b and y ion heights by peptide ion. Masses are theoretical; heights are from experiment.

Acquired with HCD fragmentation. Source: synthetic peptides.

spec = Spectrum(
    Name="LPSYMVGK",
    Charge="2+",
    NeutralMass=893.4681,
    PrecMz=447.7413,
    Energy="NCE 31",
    masses=np.array([147.113, 204.134, 211.144, 298.176, 303.203, 391.199, 434.243, 461.239, 592.280, 597.307, 684.339, 781.391]),
    heights=np.array([7, 20, 6, 1, 17, 100, 12, 1, 1, 18, 55, 33]),
    annotation=["y1", "y2", "b2", "b3", "y3", "y7^2", "y4", "b4", "b5", "y5", "y6", "y7"]
)

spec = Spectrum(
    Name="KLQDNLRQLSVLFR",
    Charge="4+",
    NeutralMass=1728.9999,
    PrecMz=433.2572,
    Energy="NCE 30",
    masses=np.array([161.597, 175.119, 185.626, 218.139, 242.186, 267.674, 300.161, 322.187, 332.858, 356.703, 370.245, 370.552, 399.563, 434.754, 435.271, 485.272, 498.783, 509.811, 534.340, 555.325, 566.353, 598.841, 621.372, 623.375, 648.375, 680.888, 712.399, 996.559, 1196.675]),
    heights=np.array([1, 15, 1, 10, 2, 2, 1, 57, 1, 1, 3, 1, 6, 9, 100, 7, 47, 3, 34, 31, 2, 49, 7, 1, 12, 1, 1, 1, 1]),
    annotation=["y2^2", "y1", "b3^2", "y3^2", "b2", "y4^2", "b5^2", "y2", "b8^3", "b6^2", "b3", "b9^3", "b10^3", "b7^2", "y3", "b4", "b8^2", "y8^2", "y4", "b9^2", "y9^2", "b10^2", "y5", "y10^2", "b11^2", "y11^2", "b6", "b8", "b10"]
)

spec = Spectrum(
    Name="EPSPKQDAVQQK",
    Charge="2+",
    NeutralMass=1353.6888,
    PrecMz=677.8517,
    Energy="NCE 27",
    masses=np.array([147.113, 227.103, 275.171, 314.135, 403.230, 472.762, 502.298, 521.288, 539.282, 540.770, 564.804, 573.336, 613.330, 667.341, 688.362, 782.368, 816.421, 853.405, 944.516, 952.473, 1041.569, 1080.532, 1128.601, 1208.591]),
    heights=np.array([10, 3, 18, 3, 13, 3, 5, 37, 1, 2, 39, 18, 100, 1, 9, 6, 10, 2, 2, 8, 18, 8, 5, 5]),
    annotation=["y1", "b2", "y2", "b3", "y3", "y8^2", "y4", "y9^2", "b5", "b10^2", "y10^2", "y5", "y11^2", "b6", "y6", "b7", "y7", "b8", "y8", "b9", "y9", "b10", "y10", "b11"]
)

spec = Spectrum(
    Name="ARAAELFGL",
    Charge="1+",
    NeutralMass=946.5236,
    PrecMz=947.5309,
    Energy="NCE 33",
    masses=np.array([189.123, 228.146, 299.183, 336.192, 370.220, 449.276, 499.262, 612.346, 759.415, 816.436, 876.494]),
    heights=np.array([4, 30, 12, 15, 12, 6, 100, 21, 27, 23, 7]),
    annotation=["y2", "b2", "b3", "y3", "b4", "y4", "b5", "b6", "b7", "b8", "y8"]
)

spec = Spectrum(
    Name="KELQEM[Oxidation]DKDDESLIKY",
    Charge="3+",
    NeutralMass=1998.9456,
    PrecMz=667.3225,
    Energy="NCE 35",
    masses=np.array([182.081, 258.145, 310.176, 312.192, 371.229, 423.260, 499.287, 536.344, 555.787, 567.261, 613.301, 623.376, 624.774, 628.330, 686.819, 689.296, 732.812, 752.419, 775.365, 789.354, 845.896, 867.446, 871.911, 890.392, 936.433, 982.473, 1018.487, 1133.514, 1248.541]),
    heights=np.array([27, 11, 100, 1, 15, 7, 8, 1, 1, 8, 3, 3, 15, 9, 2, 8, 15, 2, 23, 9, 3, 2, 2, 8, 1, 3, 1, 2, 2]),
    annotation=["y1", "b2", "y2", "y5^2", "b3", "y3", "b4", "y4", "y9^2", "b9^2", "y10^2", "y5", "b10^2", "b5", "y11^2", "b11^2", "b12^2", "y6", "b6", "b13^2", "b14^2", "y7", "y14^2", "b7", "y15^2", "y8", "b8", "b9", "b10"]
)

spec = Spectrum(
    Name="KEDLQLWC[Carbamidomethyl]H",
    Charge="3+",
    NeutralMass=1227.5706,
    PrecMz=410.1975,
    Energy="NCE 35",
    masses=np.array([156.077, 187.090, 258.145, 316.107, 373.172, 486.256, 502.187, 614.314, 615.271]),
    heights=np.array([100, 1, 6, 11, 10, 5, 6, 1, 2]),
    annotation=["y1", "b3^2", "b2", "y2", "b3", "b4", "y3", "b5", "y4"]
)

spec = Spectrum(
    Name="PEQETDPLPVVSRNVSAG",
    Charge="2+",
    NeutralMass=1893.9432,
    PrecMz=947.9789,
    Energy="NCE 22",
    masses=np.array([147.076, 227.103, 234.108, 333.177, 355.161, 484.204, 493.275, 585.251, 598.343, 603.321, 690.353, 700.278, 781.894, 789.421, 797.331, 831.428, 834.931, 874.944, 888.490, 899.453, 910.415, 985.543, 1007.468, 1098.627, 1106.536, 1195.679, 1205.605, 1292.637, 1310.706, 1411.754, 1448.738, 1540.797, 1562.781, 1668.855]),
    heights=np.array([1, 9, 1, 1, 22, 22, 1, 11, 1, 4, 26, 88, 6, 16, 1, 20, 11, 12, 3, 2, 28, 67, 1, 3, 8, 100, 8, 1, 17, 15, 1, 8, 1, 3]),
    annotation=["y2", "b2", "y3", "y4", "b3", "b4", "y10^2", "b5", "y12^2", "y6", "y7", "b6", "b14^2", "y8", "b7", "b15^2", "y16^2", "b16^2", "y9", "y17^2", "b8", "y10", "b9", "y11", "b10", "y12", "b11", "b12", "y13", "y14", "b13", "y15", "b14", "y16"]
)

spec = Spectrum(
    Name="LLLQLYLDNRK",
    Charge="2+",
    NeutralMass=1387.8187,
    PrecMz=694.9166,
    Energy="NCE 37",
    masses=np.array([147.113, 227.175, 303.214, 323.188, 340.259, 404.719, 417.257, 461.261, 468.318, 525.291, 532.284, 581.402, 581.833, 638.375, 645.368, 808.431, 921.515, 1049.574, 1162.658, 1275.742]),
    heights=np.array([3, 100, 4, 1, 13, 4, 75, 3, 9, 3, 20, 2, 3, 1, 29, 66, 67, 30, 26, 2]),
    annotation=["y1", "b2", "y2", "y5^2", "b3", "y6^2", "y3", "y7^2", "b4", "y8^2", "y4", "b5", "y9^2", "y10^2", "y5", "y6", "y7", "y8", "y9", "y10"]
)

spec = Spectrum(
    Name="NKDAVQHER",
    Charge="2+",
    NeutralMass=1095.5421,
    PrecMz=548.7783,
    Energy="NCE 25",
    masses=np.array([175.119, 243.145, 304.162, 358.172, 427.709, 429.209, 441.220, 491.757, 528.278, 569.279, 656.336, 668.347, 739.385, 793.395, 854.411, 922.438]),
    heights=np.array([11, 24, 6, 23, 4, 9, 15, 25, 11, 28, 5, 19, 41, 4, 100, 7]),
    annotation=["y1", "b2", "y2", "b3", "y7^2", "b4", "y3", "y8^2", "b5", "y4", "b6", "y5", "y6", "b7", "y7", "b8"]
)